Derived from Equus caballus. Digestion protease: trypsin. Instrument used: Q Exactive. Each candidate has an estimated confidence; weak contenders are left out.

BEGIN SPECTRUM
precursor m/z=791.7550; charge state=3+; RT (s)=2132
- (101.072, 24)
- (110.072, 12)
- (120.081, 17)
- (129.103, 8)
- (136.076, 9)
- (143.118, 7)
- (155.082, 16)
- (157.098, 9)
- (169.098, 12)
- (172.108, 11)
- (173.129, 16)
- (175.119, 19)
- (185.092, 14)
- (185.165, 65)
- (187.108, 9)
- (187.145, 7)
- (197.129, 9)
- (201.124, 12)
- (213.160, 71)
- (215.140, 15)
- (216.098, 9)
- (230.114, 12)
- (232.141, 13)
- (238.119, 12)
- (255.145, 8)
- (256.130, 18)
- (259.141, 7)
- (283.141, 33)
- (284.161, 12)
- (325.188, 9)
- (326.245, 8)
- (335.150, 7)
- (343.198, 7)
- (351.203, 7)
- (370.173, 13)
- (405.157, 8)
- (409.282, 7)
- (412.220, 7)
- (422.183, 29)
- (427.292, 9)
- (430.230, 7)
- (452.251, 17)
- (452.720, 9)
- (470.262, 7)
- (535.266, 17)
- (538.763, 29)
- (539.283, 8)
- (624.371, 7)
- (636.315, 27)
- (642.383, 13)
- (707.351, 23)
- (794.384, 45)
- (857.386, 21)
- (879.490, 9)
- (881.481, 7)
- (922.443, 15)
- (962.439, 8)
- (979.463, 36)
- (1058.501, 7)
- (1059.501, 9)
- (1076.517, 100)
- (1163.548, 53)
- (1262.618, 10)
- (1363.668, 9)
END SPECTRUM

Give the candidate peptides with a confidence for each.
IVLTQSPASLTVSPGQSATISC[Carbamidomethyl]R [99%]

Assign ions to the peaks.
101.07	imm Q
155.08	int(PG)
157.10	int(SP-CO)
169.10	int(PA)
173.13	int(SL-CO)
175.12	y1+
185.09	int(SP)
185.17	a2+
187.11	int(VS)
187.15	int(LT-CO)
197.13	int(LT-H2O)
201.12	int(SL)
213.16	b2+
215.14	int(LT)
216.10	int(QS)
230.11	int(TQ)
238.12	int(SPA-H2O)
256.13	int(SPA)
283.14	int(PGQ)
284.16	int(VSP)
325.19	int(LTQ-H2O)
326.25	b3+
335.15	y2+
343.20	int(LTQ)
370.17	int(SPGQ)
405.16	y3-NH3+
409.28	b4-H2O+
422.18	y3+
427.29	b4+
430.23	int(LTQS)
452.72	y8-H2O++
470.26	int(PASLT)
535.27	y4+
538.76	y10++
624.37	b6-H2O+
636.32	y5+
642.38	b6+
707.35	y6+
794.38	y7+
879.49	b9-H2O+
922.44	y8+
962.44	y9-NH3+
979.46	y9+
1058.50	y10-H2O+
1059.50	y10-H2O+ iso1
1076.52	y10+
1163.55	y11+
1262.62	y12+
1363.67	y13+

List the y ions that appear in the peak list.
y1, y2, y3, y4, y5, y6, y7, y8, y9, y10, y11, y12 and y13.

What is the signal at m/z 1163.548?
m/z 1163.548 is y11+: the last 11 residues (SPGQSATISCR), charge 1+.

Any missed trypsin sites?
It has none.